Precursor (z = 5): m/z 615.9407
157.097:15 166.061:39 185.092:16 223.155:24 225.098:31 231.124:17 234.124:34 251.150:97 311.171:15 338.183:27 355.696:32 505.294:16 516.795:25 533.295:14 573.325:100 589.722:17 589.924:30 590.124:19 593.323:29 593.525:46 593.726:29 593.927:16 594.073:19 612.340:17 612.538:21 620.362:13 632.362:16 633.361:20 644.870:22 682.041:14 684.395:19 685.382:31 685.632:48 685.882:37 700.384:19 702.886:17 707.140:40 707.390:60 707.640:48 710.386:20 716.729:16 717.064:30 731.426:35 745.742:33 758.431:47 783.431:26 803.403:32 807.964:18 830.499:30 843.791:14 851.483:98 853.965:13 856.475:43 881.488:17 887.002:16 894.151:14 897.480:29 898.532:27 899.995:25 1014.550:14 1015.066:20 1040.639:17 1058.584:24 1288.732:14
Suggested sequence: IHSPIIRSEPFSPSLRPEPPKHPESIK [high]
PTMs: none
Formula: C140H223N39O39
Theoretical neutral mass: 3074.6665 Da
Share of listed intensity explained: 31%
Backbone bonds with an ion: 8 of 26
Observed mass: 3074.667 Da
Ions assigned:
573.325  y5+
710.386  y6+
355.696  y6++
516.795  y9++
856.475  y15++
899.995  y16++
593.323  y26^5
251.150  b2+
338.183  b3+
682.041  b18+++
223.155  a2+
612.340  prec-H2O^5
612.538  prec-NH3^5
593.525  y26^5 isotope
593.726  y26^5 2nd isotope
593.927  y26^5 3rd isotope

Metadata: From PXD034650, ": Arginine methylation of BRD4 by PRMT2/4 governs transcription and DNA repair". Sample organism: Homo sapiens. Conditions of this sample: strain: HEK293T; material: Myc-BRD4 immunoprecipitate gel band; genotype: overexpression of Myc-BRD4. The protein sample was treated with trypsin for digestion. These are HCD spectra acquired on Orbitrap Fusion Lumos.